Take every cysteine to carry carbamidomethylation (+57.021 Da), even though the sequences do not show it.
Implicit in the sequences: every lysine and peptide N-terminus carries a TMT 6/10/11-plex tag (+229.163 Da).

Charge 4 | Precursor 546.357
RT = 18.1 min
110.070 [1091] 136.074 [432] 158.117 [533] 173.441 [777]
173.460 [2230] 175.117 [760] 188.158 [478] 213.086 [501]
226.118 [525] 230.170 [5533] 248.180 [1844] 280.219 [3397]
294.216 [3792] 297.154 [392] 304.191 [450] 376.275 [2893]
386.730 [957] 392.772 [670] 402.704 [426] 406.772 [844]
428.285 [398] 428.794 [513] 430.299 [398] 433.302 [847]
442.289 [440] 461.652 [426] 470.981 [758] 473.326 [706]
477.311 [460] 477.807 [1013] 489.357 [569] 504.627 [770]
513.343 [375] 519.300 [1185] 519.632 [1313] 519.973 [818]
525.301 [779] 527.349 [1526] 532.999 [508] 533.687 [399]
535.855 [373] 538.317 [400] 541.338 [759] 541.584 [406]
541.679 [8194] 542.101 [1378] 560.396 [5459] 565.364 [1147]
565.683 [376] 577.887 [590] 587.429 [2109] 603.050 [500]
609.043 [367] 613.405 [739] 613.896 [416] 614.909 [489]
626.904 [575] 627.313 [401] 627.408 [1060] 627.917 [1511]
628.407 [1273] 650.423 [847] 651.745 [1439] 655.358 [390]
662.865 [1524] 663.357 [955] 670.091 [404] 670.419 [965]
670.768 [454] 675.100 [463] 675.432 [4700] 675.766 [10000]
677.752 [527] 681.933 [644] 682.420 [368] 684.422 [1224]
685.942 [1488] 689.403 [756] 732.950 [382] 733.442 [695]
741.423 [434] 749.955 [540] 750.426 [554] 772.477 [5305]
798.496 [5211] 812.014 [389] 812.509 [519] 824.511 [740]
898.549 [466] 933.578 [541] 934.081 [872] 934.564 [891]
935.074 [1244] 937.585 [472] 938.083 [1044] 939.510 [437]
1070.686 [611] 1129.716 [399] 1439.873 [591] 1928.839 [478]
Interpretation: KPQAAVKPDALK, very strong
Chemical formula: C89[13C]16H180N20[15N]4O24; Calculated monoisotopic mass: 2181.4020 Da; Cleavages seen: 10 of 11; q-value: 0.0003; Order not shown by the fragments: P2-Q3
Interpreted peaks:
  213.086 int. PD
  226.118 int. PQ
  230.170 tag ion
  294.216 b1 2+
  297.154 int. PQA
  376.275 y1
  406.772 b3 2+
  442.289 b4 2+
  470.981 b7 3+
  477.807 b5 2+
  489.357 y2
  527.349 b6 2+
  541.679 b9 3+
  542.101 prec-NH3 4+
  560.396 y3
  565.364 y6 2+
  587.429 b1
  603.050 b11 3+
  614.909 y7 2+
  650.423 y8 2+
  675.432 y4
  685.942 y9 2+
  772.477 y5
  798.496 y11 2+
  812.014 b9 2+
  812.509 b9 2+ isotope
  937.585 b5-NH3
  1129.716 y6

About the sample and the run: The sample originates from Arabidopsis thaliana. Recorded for this sample: material: seedling. Proteins were subjected to digestion with trypsin. Instrument: Q Exactive; fragmentation: HCD.